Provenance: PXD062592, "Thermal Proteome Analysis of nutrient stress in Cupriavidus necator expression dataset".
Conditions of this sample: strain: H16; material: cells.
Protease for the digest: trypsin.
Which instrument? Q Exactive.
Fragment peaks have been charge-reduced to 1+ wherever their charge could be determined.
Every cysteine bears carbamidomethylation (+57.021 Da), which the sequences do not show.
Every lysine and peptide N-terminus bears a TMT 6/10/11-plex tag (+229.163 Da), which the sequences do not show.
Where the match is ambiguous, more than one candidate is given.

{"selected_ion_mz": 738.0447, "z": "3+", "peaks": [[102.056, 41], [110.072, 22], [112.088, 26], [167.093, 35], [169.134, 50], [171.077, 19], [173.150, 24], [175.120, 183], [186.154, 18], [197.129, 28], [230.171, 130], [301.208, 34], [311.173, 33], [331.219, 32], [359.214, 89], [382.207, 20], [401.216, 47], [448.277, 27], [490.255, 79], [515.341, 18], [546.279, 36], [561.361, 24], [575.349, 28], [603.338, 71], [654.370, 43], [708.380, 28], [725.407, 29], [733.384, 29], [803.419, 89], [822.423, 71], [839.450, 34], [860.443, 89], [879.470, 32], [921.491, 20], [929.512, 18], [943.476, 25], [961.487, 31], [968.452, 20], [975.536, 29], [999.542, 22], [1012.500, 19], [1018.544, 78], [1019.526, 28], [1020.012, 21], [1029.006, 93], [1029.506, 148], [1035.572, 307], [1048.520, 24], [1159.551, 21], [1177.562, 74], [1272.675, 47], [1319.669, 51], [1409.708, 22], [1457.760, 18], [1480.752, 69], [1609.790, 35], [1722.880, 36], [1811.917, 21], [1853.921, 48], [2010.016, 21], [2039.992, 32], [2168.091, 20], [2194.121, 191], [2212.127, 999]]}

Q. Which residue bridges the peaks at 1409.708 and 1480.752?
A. It works out to 71.044, which fits alanine (A) (residue mass 71.037).

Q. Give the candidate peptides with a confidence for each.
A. EMLEAGTSEPVNAPRPER (confidence 99%)

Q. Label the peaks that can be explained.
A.
- 175.120: y(1)
- 401.216: y(3)
- 654.370: y(5)
- 725.407: y(6)
- 839.450: y(7)
- 1035.572: y(9)
- 1409.708: y(13)
- 1480.752: y(14)
- 1609.790: y(15)
- 1722.880: y(16)
- 1853.921: y(17)
- 359.214: b(1)
- 490.255: b(2)
- 603.338: b(3)
- 803.419: b(5)
- 860.443: b(6)
- 961.487: b(7)
- 1048.520: b(8)
- 1177.562: b(9)
- 1811.917: b(15)
- 708.380: y(6)-NH3
- 822.423: y(7)-NH3
- 921.491: y(8)-NH3
- 1018.544: y(9)-NH3
- 943.476: b(7)-H2O
- 1159.551: b(9)-H2O
- 331.219: a(1)
- 575.349: a(3)
- 2212.127: prec
- 169.134: int(PV-CO)
- 197.129: int(PV)
- 311.173: int(PVN)
- 382.207: int(PVNA)
- 102.056: imm(E)
- 112.088: imm(R-NH3)
- 230.171: cleaved tag